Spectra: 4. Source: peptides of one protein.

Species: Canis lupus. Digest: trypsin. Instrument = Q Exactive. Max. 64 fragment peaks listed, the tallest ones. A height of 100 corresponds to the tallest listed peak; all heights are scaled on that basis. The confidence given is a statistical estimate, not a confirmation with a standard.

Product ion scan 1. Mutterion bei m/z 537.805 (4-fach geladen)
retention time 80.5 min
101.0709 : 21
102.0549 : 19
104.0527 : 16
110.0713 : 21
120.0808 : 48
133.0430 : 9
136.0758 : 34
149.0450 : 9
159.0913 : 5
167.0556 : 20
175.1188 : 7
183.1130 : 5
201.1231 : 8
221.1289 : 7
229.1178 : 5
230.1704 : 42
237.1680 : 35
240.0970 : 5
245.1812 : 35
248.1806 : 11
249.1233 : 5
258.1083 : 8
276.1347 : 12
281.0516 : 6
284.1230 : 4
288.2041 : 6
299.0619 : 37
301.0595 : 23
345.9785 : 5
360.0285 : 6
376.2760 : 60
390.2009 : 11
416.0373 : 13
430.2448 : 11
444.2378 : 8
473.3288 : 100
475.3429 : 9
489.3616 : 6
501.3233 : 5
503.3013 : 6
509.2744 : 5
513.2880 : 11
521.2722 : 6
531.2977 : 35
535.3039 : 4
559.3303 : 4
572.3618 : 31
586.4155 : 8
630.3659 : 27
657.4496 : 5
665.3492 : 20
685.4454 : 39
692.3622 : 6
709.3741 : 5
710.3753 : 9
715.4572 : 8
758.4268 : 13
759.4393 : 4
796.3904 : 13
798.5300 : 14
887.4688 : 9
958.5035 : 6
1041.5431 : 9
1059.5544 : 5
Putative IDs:
* [+229.1629]-AETVQEATFQVELPK[+229.1629] [99%]
Peak identities:
101.0709 : 21 (imm(Q))
102.0549 : 19 (imm(E))
104.0527 : 16 (unknown)
110.0713 : 21 (unknown)
120.0808 : 48 (imm(F))
133.0430 : 9 (unknown)
136.0758 : 34 (unknown)
149.0450 : 9 (unknown)
159.0913 : 5 (unknown)
167.0556 : 20 (unknown)
175.1188 : 7 (unknown)
183.1130 : 5 (unknown)
201.1231 : 8 (unknown)
221.1289 : 7 (unknown)
229.1178 : 5 (unknown)
230.1704 : 42 (intact tag)
237.1680 : 35 (y2++)
240.0970 : 5 (unknown)
245.1812 : 35 (unknown)
248.1806 : 11 (unknown)
249.1233 : 5 (unknown)
258.1083 : 8 (unknown)
276.1347 : 12 (unknown)
281.0516 : 6 (unknown)
284.1230 : 4 (unknown)
288.2041 : 6 (unknown)
299.0619 : 37 (unknown)
301.0595 : 23 (unknown)
345.9785 : 5 (unknown)
360.0285 : 6 (unknown)
376.2760 : 60 (y1+)
390.2009 : 11 (unknown)
416.0373 : 13 (unknown)
430.2448 : 11 (unknown)
444.2378 : 8 (unknown)
473.3288 : 100 (y2+)
475.3429 : 9 (unknown)
489.3616 : 6 (unknown)
501.3233 : 5 (unknown)
503.3013 : 6 (a3+)
509.2744 : 5 (unknown)
513.2880 : 11 (b3-H2O+)
521.2722 : 6 (unknown)
531.2977 : 35 (b3+)
535.3039 : 4 (unknown)
559.3303 : 4 (unknown)
572.3618 : 31 (unknown)
586.4155 : 8 (y3+)
630.3659 : 27 (b4+)
657.4496 : 5 (unknown)
665.3492 : 20 (unknown)
685.4454 : 39 (unknown)
692.3622 : 6 (unknown)
709.3741 : 5 (unknown)
710.3753 : 9 (unknown)
715.4572 : 8 (y4+)
758.4268 : 13 (b5+)
759.4393 : 4 (unknown)
796.3904 : 13 (unknown)
798.5300 : 14 (unknown)
887.4688 : 9 (b6+)
958.5035 : 6 (b7+)
1041.5431 : 9 (b8-H2O+)
1059.5544 : 5 (b8+)

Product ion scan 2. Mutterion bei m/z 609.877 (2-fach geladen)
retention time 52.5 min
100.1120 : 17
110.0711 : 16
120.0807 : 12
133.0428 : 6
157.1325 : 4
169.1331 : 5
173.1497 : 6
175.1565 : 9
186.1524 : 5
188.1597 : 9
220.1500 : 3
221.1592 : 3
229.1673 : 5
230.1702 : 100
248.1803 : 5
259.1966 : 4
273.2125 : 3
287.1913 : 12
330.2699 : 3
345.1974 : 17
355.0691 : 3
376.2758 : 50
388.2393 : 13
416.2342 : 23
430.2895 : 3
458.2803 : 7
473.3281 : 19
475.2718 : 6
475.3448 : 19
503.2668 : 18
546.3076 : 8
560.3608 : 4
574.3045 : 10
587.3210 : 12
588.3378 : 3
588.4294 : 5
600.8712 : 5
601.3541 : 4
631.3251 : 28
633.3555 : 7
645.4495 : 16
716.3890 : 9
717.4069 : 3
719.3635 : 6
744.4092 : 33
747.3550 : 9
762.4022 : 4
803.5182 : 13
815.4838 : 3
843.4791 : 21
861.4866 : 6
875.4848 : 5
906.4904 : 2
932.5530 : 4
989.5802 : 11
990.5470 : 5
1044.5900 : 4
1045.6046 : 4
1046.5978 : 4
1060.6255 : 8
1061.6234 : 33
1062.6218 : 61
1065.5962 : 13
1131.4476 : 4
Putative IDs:
* [+229.1629]-GESAGLVK[+229.1629] [99%]
Peak identities:
100.1120 : 17 (unknown)
110.0711 : 16 (unknown)
120.0807 : 12 (unknown)
133.0428 : 6 (unknown)
157.1325 : 4 (unknown)
169.1331 : 5 (unknown)
173.1497 : 6 (unknown)
175.1565 : 9 (unknown)
186.1524 : 5 (unknown)
188.1597 : 9 (unknown)
220.1500 : 3 (unknown)
221.1592 : 3 (unknown)
229.1673 : 5 (unknown)
230.1702 : 100 (intact tag)
248.1803 : 5 (unknown)
259.1966 : 4 (a1+)
273.2125 : 3 (unknown)
287.1913 : 12 (b1+)
330.2699 : 3 (unknown)
345.1974 : 17 (unknown)
355.0691 : 3 (unknown)
376.2758 : 50 (y1+)
388.2393 : 13 (a2+)
416.2342 : 23 (b2+)
430.2895 : 3 (unknown)
458.2803 : 7 (unknown)
473.3281 : 19 (unknown)
475.2718 : 6 (a3+)
475.3448 : 19 (y2+)
503.2668 : 18 (b3+)
546.3076 : 8 (a4+)
560.3608 : 4 (unknown)
574.3045 : 10 (b4+)
587.3210 : 12 (unknown)
588.3378 : 3 (unknown)
588.4294 : 5 (y3+)
600.8712 : 5 (precursor-H2O++)
601.3541 : 4 (unknown)
631.3251 : 28 (b5+)
633.3555 : 7 (unknown)
645.4495 : 16 (y4+)
716.3890 : 9 (unknown)
717.4069 : 3 (unknown)
719.3635 : 6 (unknown)
744.4092 : 33 (b6+)
747.3550 : 9 (unknown)
762.4022 : 4 (unknown)
803.5182 : 13 (y6+)
815.4838 : 3 (a7+)
843.4791 : 21 (b7+)
861.4866 : 6 (unknown)
875.4848 : 5 (unknown)
906.4904 : 2 (unknown)
932.5530 : 4 (y7+)
989.5802 : 11 (unknown)
990.5470 : 5 (unknown)
1044.5900 : 4 (unknown)
1045.6046 : 4 (unknown)
1046.5978 : 4 (unknown)
1060.6255 : 8 (unknown)
1061.6234 : 33 (unknown)
1062.6218 : 61 (unknown)
1065.5962 : 13 (unknown)
1131.4476 : 4 (unknown)

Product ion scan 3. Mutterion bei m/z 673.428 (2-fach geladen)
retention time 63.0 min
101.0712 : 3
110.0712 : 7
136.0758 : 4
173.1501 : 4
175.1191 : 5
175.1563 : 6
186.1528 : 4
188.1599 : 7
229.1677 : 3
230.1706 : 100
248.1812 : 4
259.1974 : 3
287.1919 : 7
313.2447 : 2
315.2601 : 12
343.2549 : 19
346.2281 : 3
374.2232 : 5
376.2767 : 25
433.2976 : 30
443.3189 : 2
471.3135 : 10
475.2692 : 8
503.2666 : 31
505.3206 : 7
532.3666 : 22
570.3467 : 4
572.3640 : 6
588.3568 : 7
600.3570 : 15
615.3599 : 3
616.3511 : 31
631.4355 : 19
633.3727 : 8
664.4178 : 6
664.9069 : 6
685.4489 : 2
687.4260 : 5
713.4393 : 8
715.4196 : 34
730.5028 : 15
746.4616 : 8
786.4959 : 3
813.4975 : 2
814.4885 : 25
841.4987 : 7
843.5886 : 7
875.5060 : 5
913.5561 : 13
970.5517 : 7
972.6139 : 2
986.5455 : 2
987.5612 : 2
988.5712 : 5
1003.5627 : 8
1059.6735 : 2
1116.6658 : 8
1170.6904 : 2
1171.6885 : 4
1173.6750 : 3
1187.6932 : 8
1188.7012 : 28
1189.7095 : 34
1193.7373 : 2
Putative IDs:
* [+229.1629]-GSEIVVVGK[+229.1629] [99%]
Peak identities:
101.0712 : 3 (unknown)
110.0712 : 7 (unknown)
136.0758 : 4 (unknown)
173.1501 : 4 (unknown)
175.1191 : 5 (unknown)
175.1563 : 6 (unknown)
186.1528 : 4 (unknown)
188.1599 : 7 (unknown)
229.1677 : 3 (unknown)
230.1706 : 100 (intact tag)
248.1812 : 4 (unknown)
259.1974 : 3 (a1+)
287.1919 : 7 (b1+)
313.2447 : 2 (unknown)
315.2601 : 12 (unknown)
343.2549 : 19 (unknown)
346.2281 : 3 (a2+)
374.2232 : 5 (b2+)
376.2767 : 25 (y1+)
433.2976 : 30 (y2+)
443.3189 : 2 (unknown)
471.3135 : 10 (unknown)
475.2692 : 8 (a3+)
503.2666 : 31 (b3+)
505.3206 : 7 (unknown)
532.3666 : 22 (y3+)
570.3467 : 4 (unknown)
572.3640 : 6 (unknown)
588.3568 : 7 (a4+)
600.3570 : 15 (unknown)
615.3599 : 3 (unknown)
616.3511 : 31 (b4+)
631.4355 : 19 (y4+)
633.3727 : 8 (unknown)
664.4178 : 6 (precursor-H2O++)
664.9069 : 6 (unknown)
685.4489 : 2 (unknown)
687.4260 : 5 (a5+)
713.4393 : 8 (unknown)
715.4196 : 34 (b5+)
730.5028 : 15 (y5+)
746.4616 : 8 (unknown)
786.4959 : 3 (a6+)
813.4975 : 2 (unknown)
814.4885 : 25 (b6+)
841.4987 : 7 (unknown)
843.5886 : 7 (y6+)
875.5060 : 5 (unknown)
913.5561 : 13 (b7+)
970.5517 : 7 (unknown)
972.6139 : 2 (unknown)
986.5455 : 2 (unknown)
987.5612 : 2 (unknown)
988.5712 : 5 (unknown)
1003.5627 : 8 (unknown)
1059.6735 : 2 (unknown)
1116.6658 : 8 (unknown)
1170.6904 : 2 (unknown)
1171.6885 : 4 (unknown)
1173.6750 : 3 (unknown)
1187.6932 : 8 (unknown)
1188.7012 : 28 (unknown)
1189.7095 : 34 (unknown)
1193.7373 : 2 (unknown)

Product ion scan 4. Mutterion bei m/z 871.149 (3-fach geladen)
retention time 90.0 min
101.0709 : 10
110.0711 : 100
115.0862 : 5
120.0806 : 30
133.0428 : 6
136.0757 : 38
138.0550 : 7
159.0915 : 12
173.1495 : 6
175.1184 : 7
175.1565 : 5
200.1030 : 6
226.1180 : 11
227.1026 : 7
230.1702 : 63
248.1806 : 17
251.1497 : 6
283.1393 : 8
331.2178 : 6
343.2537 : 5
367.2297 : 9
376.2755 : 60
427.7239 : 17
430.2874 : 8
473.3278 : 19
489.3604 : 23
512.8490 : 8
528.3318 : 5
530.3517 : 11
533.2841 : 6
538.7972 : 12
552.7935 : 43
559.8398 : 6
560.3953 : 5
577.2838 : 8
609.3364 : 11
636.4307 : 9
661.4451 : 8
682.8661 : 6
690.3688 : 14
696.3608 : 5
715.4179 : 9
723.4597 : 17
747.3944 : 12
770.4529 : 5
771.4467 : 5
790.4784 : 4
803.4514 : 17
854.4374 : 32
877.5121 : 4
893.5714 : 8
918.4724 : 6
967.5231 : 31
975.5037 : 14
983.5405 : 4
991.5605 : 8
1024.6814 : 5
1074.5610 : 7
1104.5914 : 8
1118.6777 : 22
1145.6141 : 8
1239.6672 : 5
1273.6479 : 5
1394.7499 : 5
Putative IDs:
* [+229.1629]-HLQMDIHIFEPQGISFLK[+229.1629] [90%]
Peak identities:
101.0709 : 10 (imm(Q))
110.0711 : 100 (imm(H))
115.0862 : 5 (unknown)
120.0806 : 30 (imm(F))
133.0428 : 6 (unknown)
136.0757 : 38 (unknown)
138.0550 : 7 (unknown)
159.0915 : 12 (unknown)
173.1495 : 6 (unknown)
175.1184 : 7 (unknown)
175.1565 : 5 (unknown)
200.1030 : 6 (unknown)
226.1180 : 11 (PQ internal)
227.1026 : 7 (EP internal)
230.1702 : 63 (intact tag)
248.1806 : 17 (unknown)
251.1497 : 6 (IH internal)
283.1393 : 8 (PQG internal)
331.2178 : 6 (unknown)
343.2537 : 5 (unknown)
367.2297 : 9 (b1+)
376.2755 : 60 (y1+)
427.7239 : 17 (b5++)
430.2874 : 8 (unknown)
473.3278 : 19 (unknown)
489.3604 : 23 (y2+)
512.8490 : 8 (unknown)
528.3318 : 5 (unknown)
530.3517 : 11 (unknown)
533.2841 : 6 (unknown)
538.7972 : 12 (unknown)
552.7935 : 43 (b7++)
559.8398 : 6 (y8++)
560.3953 : 5 (unknown)
577.2838 : 8 (unknown)
609.3364 : 11 (b8++)
636.4307 : 9 (y3+)
661.4451 : 8 (unknown)
682.8661 : 6 (b9++)
690.3688 : 14 (unknown)
696.3608 : 5 (unknown)
715.4179 : 9 (unknown)
723.4597 : 17 (y4+)
747.3944 : 12 (b10++)
770.4529 : 5 (unknown)
771.4467 : 5 (unknown)
790.4784 : 4 (unknown)
803.4514 : 17 (unknown)
854.4374 : 32 (b5+)
877.5121 : 4 (unknown)
893.5714 : 8 (y6+)
918.4724 : 6 (unknown)
967.5231 : 31 (b6+)
975.5037 : 14 (unknown)
983.5405 : 4 (unknown)
991.5605 : 8 (unknown)
1024.6814 : 5 (unknown)
1074.5610 : 7 (unknown)
1104.5914 : 8 (b7+)
1118.6777 : 22 (y8+)
1145.6141 : 8 (unknown)
1239.6672 : 5 (unknown)
1273.6479 : 5 (unknown)
1394.7499 : 5 (unknown)

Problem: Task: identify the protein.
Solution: Inter-alpha-trypsin inhibitor heavy chain 4 (ITIH4, A0A8C0M760).

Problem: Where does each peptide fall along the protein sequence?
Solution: AETVQEATFQVELPK (135-149), GESAGLVK (186-193), HLQMDIHIFEPQGISFLK (245-262), GSEIVVVGK (557-565).

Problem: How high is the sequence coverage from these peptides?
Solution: Covered: 50 of 986 residues = 5%.